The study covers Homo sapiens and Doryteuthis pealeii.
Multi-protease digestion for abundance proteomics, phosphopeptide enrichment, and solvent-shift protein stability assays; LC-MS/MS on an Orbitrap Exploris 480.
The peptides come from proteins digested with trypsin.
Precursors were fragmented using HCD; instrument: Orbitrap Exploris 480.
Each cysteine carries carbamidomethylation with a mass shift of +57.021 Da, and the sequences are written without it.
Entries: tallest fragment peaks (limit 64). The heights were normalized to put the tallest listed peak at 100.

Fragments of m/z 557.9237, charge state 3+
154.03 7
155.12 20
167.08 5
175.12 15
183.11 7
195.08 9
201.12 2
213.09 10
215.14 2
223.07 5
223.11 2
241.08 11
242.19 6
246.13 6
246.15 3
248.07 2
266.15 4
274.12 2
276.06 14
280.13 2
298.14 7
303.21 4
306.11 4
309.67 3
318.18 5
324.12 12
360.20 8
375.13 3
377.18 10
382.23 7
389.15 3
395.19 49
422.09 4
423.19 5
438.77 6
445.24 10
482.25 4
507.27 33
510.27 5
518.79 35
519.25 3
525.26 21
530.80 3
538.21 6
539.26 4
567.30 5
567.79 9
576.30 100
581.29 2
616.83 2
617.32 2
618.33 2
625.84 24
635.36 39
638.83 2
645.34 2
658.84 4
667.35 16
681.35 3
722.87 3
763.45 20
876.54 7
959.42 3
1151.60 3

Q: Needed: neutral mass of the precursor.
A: 1670.749 Da = 3 × (m/z − 1.00728).

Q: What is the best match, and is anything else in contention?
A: [-17.0265]-QET[+79.9663]VDCLKKFNAR
Probability correct: 0.99
Also possible: -

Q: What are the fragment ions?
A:
m/z 175.12: y1
m/z 246.15: y2
m/z 360.20: y3
m/z 507.27: y4
m/z 635.36: y5
m/z 318.18: y5²⁺
m/z 763.45: y6
m/z 382.23: y6²⁺
m/z 876.54: y7
m/z 438.77: y7²⁺
m/z 518.79: y8²⁺
m/z 1151.60: y9
m/z 576.30: y9²⁺
m/z 625.84: y10²⁺
m/z 241.08: b2
m/z 422.09: b3
m/z 618.33: y5-NH3
m/z 309.67: y5-NH3²⁺
m/z 510.27: y8-NH3²⁺
m/z 567.30: y9-H2O²⁺
m/z 567.79: y9-NH3²⁺
m/z 616.83: y10-H2O²⁺
m/z 617.32: y10-NH3²⁺
m/z 667.35: y11-H3PO4²⁺
m/z 223.07: b2-H2O
m/z 324.12: b3-H3PO4
m/z 423.19: b4-H3PO4
m/z 538.21: b5-H3PO4
m/z 213.09: a2
m/z 525.26: parent-H3PO4³⁺
m/z 242.19: LK internal
m/z 246.13: CL-CO internal
m/z 248.07: DC-CO internal
m/z 274.12: CL internal
m/z 276.06: DC internal
m/z 375.13: VDC internal
m/z 389.15: DCL internal

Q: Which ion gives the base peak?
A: Assignment for m/z 576.30: y9²⁺, i.e. the last 9 residues (DCLKKFNAR), charge 2+.

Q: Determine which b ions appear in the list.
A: b2 and b3.

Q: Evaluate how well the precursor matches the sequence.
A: The deviation from the calculated m/z of 557.9235 is +0.3 ppm.